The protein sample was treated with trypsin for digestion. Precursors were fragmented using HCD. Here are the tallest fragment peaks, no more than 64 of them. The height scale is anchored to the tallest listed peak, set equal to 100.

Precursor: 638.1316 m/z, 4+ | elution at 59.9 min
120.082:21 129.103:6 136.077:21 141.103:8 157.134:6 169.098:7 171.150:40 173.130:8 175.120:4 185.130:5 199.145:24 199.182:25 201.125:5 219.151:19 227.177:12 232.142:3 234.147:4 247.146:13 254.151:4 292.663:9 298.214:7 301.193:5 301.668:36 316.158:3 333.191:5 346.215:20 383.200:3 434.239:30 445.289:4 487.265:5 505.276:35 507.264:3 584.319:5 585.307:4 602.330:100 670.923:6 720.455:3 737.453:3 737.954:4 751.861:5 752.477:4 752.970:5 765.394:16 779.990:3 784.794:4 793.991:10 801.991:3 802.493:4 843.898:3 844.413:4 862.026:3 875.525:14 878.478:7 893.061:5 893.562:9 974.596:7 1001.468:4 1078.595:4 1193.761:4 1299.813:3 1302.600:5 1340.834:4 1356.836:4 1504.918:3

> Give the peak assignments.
[(175.12, "y1+ +R"), (232.14, "y2+ +G"), (333.19, "y3+ +T"), (434.24, "y4+ +T"), (505.28, "y5+ +A"), (602.33, "y6+ +P"), (301.67, "y6++"), (765.39, "y7+ +Y"), (383.20, "y7++"), (878.48, "y8+ +L"), (1078.60, "y10+ +SI"), (199.15, "b2+ +VV"), (346.22, "b3+ +F"), (445.29, "b4+ +V"), (893.06, "b16++"), (974.60, "b17++ +Y"), (487.27, "y5-H2O+"), (584.32, "y6-H2O+"), (585.31, "y6-NH3+"), (292.66, "y6-H2O++"), (171.15, "a2+"), (141.10, "int PA-CO"), (169.10, "int PA"), (173.13, "int LS-CO"), (199.18, "int IL-CO"), (201.13, "int LS"), (219.15, "int VF-CO"), (227.18, "int IL"), (247.15, "int VF"), (120.08, "imm F"), (136.08, "imm Y"), (893.56, "b16++ iso1")]

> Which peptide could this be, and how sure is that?
VVFVFGPDKKLKLSILYPATTGR, probability 99%

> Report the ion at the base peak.
Peak at m/z 602.330, assigned y6+: the last 6 residues (PATTGR), charge 1+.

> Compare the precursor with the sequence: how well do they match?
Calculated m/z 638.1268 implies an error of +7.5 ppm.